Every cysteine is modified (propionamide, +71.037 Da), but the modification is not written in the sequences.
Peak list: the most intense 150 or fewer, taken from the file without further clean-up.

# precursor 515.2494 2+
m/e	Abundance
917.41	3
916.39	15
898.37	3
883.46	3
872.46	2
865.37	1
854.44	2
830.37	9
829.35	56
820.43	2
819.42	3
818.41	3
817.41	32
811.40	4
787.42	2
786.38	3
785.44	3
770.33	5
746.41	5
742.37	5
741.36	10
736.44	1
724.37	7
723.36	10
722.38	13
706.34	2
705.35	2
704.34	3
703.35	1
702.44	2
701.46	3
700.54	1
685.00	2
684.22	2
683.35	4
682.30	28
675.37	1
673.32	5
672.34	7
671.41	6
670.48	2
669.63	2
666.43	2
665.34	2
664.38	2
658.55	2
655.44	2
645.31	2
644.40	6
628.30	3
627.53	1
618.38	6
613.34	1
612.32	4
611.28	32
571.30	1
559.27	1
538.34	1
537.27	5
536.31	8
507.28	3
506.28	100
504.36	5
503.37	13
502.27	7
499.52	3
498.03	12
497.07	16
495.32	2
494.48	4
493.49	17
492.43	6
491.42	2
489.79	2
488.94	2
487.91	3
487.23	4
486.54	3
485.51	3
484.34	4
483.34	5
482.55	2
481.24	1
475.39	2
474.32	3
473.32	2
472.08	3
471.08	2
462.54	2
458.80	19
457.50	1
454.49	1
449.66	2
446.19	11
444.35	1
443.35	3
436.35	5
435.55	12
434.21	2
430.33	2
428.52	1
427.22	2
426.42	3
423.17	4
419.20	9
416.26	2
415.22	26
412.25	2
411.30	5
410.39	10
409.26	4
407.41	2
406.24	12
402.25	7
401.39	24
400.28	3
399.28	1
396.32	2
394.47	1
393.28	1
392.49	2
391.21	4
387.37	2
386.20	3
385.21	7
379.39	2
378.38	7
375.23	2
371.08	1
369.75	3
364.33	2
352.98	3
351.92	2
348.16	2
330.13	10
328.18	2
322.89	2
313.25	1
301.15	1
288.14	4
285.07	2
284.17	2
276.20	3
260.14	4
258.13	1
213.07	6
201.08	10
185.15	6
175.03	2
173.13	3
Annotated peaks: 276.20 y_2+ +EK; 423.17 y_3+ +M[+15.9949]; 611.28 y_5+ +TS; 682.30 y_6+ +A; 829.35 y_7+ +F; 415.22 y_7++; 916.39 y_8+ +S; 458.80 y_8++; 201.08 b_2+ +IS; 348.16 b_3+ +F; 419.20 b_4+ +A; 883.46 b_8+; 811.40 y_7-H2O+; 898.37 y_8-H2O+; 330.13 b_3-H2O+; 502.27 b_5-H2O+; 173.13 a_2+; 406.24 y_3-NH3+ or y_7-H2O++; 506.28 p-H2O++; 612.32 y_5+ isotope; 683.35 y_6+ isotope; 830.37 y_7+ isotope; 917.41 y_8+ isotope
Candidate sequences:
#1 ISFATSM[+15.9949]EK (0.99)
Mods: oxidation on M7 | Calculated monoisotopic mass: 1028.4848 Da | Precursor mass error: -0.6 ppm | Explained intensity: 42% | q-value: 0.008 | Order taken from the database: T5-S6

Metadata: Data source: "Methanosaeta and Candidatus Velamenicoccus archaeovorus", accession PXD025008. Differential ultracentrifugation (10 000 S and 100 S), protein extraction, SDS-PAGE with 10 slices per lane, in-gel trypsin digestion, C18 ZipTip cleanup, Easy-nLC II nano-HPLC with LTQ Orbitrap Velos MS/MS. Recorded for this sample: run type: fraction series; organism: Methanosaeta and Candidatus Velamenicoccus archaeovorus (enrichment culture); material: cells; medium: methanogenic medium with limonene as carbon source; extract: 10 000 S pellet (10kS cells); fraction: gel slice 02. The digest was prepared with trypsin. MS2 spectra: CID, acquired on LTQ Orbitrap Velos. The fragment scans are low resolution (about ±0.5 m/z).